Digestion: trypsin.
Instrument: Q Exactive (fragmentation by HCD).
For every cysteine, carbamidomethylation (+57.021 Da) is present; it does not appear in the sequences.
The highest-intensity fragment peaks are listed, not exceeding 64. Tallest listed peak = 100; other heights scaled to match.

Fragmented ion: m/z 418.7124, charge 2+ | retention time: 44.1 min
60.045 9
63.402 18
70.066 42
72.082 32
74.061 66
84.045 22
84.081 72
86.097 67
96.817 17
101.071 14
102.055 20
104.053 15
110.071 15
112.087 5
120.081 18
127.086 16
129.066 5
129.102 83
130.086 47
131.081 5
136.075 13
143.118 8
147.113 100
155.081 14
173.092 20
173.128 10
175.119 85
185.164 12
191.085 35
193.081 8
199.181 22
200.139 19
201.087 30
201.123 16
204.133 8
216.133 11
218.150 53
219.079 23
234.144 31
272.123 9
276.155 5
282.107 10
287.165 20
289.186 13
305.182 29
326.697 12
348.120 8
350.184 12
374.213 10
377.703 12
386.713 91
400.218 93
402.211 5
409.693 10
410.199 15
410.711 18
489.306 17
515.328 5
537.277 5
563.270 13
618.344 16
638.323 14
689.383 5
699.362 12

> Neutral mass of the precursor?
(m/z − 1.00728) × 2 = 835.410 Da.

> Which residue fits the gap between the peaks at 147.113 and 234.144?
Measured gap 87.031 versus residue mass 87.032: a match to serine (S).

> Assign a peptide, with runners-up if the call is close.
M[Oxidation]AEALASK
Confidence: firm
Could also be: none

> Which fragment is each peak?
{"S immonium": 60.045, "E-18 immonium": 84.045, "K-17 immonium": 84.081, "L/I immonium": 86.097, "E immonium": 102.055, "M immonium": 104.053, "y1-18": 129.102, "y1-17": 130.086, "y1": 147.113, "b2-64": 155.081, "a2": 191.085, "y4-17^2": 201.123, "y2-18": 216.133, "b2": 219.079, "y2": 234.144, "internal AEA": 272.123, "y3": 305.182, "b3": 348.120, "precursor-64^2": 386.713, "precursor-17^2": 410.199, "y5": 489.306, "y6": 618.344, "y7": 689.383}

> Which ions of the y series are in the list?
y1, y2, y3, y5, y6 and y7.

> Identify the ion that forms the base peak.
Identity of m/z 147.113: y1 - the last residue (K), charge 1+.

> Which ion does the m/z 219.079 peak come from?
m/z 219.079 is b2: the first 2 residues (MA), charge 1+.

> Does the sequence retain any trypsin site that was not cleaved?
It has none.